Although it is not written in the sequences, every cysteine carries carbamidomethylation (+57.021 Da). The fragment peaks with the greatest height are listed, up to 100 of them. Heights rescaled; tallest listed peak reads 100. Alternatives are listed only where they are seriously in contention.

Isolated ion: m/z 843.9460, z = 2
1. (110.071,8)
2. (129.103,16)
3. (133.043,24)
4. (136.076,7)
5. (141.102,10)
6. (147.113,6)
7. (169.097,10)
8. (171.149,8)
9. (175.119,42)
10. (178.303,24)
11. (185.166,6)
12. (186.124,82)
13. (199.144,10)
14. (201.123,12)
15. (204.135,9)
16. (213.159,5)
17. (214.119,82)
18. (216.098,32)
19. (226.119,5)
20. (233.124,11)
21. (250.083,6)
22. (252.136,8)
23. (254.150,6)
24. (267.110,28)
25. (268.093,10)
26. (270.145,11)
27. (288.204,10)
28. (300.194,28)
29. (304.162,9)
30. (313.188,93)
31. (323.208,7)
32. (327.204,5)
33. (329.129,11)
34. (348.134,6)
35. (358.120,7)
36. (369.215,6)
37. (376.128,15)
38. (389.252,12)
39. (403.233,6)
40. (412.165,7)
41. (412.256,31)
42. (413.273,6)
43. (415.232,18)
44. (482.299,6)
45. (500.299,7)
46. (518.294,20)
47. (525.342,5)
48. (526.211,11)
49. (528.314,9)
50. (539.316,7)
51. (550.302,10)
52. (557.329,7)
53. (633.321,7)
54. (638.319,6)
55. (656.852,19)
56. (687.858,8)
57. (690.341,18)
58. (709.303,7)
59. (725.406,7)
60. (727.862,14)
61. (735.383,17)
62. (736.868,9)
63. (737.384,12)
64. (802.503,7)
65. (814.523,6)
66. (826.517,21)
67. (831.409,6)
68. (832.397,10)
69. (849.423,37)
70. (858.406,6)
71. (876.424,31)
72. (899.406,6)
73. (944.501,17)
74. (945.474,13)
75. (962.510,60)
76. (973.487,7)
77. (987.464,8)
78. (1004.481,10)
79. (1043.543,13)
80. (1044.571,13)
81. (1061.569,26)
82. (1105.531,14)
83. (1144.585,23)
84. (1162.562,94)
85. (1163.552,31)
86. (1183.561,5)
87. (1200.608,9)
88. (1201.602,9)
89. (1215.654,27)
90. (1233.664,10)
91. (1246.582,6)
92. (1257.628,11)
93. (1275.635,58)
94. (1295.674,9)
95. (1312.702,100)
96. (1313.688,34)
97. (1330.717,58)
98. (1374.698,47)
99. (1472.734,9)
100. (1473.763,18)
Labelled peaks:
147.113: y1+ +K
204.135: y2+ +G
389.252: y4+ +GK
518.294: y5+ +E
633.321: y6+ +D
690.341: y7+ +G
876.424: y8+ +W
1004.481: y9+ +Q
1105.531: y10+ +T
1162.562: y11+ +G
1275.635: y12+ +L
638.319: y12++
1374.698: y13+ +V
687.858: y13++
1473.763: y14+ +V
737.384: y14++
214.119: b2+ +NV
313.188: b3+ +V
412.256: b4+ +V
525.342: b5+ +L
129.103: y1-H2O+
858.406: y8-H2O+
987.464: y9-NH3+
1257.628: y12-H2O+
186.124: a2+
Hits: {"NVVVLGTQWGDEGKGK": "near certain, 99%"}
Molecular formula: C74H119N21O24; Calculated monoisotopic mass: 1685.8737 Da; Error: +2.2 ppm; Explained intensity: 39%; Bond coverage: 13 of 15; Neutral mass: 1685.877 Da

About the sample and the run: Cleaved with trypsin. MS/MS on Orbitrap Fusion Lumos, fragmentation by HCD.